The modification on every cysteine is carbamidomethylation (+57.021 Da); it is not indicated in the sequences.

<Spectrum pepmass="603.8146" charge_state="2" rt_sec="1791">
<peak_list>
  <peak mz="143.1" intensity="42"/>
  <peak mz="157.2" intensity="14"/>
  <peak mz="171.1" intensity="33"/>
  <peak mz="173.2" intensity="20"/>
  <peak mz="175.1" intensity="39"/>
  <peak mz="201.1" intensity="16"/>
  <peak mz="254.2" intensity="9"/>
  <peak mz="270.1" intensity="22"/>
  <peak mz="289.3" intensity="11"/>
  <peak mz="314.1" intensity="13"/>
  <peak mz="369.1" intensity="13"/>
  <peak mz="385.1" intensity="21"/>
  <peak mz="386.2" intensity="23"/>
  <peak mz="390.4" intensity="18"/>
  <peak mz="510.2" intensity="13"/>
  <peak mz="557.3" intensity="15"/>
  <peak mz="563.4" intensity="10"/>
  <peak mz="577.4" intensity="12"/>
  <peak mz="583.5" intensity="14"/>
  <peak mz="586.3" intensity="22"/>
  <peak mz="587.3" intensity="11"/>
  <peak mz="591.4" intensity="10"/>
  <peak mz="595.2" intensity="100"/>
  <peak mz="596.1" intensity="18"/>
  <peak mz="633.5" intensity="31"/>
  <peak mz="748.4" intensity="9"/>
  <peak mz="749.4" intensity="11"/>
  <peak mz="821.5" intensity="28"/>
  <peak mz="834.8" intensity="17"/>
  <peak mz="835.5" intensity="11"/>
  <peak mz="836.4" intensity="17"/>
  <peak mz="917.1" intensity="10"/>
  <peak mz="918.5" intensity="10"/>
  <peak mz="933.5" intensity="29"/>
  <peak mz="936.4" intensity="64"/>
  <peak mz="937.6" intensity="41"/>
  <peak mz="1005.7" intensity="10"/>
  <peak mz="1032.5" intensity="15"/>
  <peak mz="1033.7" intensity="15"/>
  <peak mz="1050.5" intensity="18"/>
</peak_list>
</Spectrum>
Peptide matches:
  RNDTEFAVVR (very high)
Precursor error: -0.5 ppm; Share of listed intensity explained: 48%; Backbone bonds with an ion: 6 of 9; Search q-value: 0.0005; From protein: Porin (BK022_18035, A0A1S1P3A5); Protein's organism: Methylorubrum extorquens; Order not fixed by the main ion series: T4-E5, F6-V8
Ions assigned: 157.2 = y1-H2O | 175.1 = y1 | 254.2 = b2-NH3 | 369.1 = b3-NH3 | 386.2 = b3 | 591.4 = y5 | 595.2 = prec-H2O++ | 821.5 = y7 | 918.5 = y8-H2O | 933.5 = b8 | 936.4 = y8 | 937.6 = y8 iso1 | 1032.5 = b9 | 1050.5 = y9

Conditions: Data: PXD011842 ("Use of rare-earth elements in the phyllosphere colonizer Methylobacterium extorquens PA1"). The sample under study is from Methylorubrum extorquens PA1. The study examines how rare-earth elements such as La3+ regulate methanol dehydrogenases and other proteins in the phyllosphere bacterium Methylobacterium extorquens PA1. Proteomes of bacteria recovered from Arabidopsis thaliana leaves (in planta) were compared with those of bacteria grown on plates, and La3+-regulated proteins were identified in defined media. Conditions of this sample: strain: PA1; material: bacterial cells. Digestion: trypsin. Setup: Orbitrap Fusion, HCD. Fragment m/z values are accurate only to about 0.5.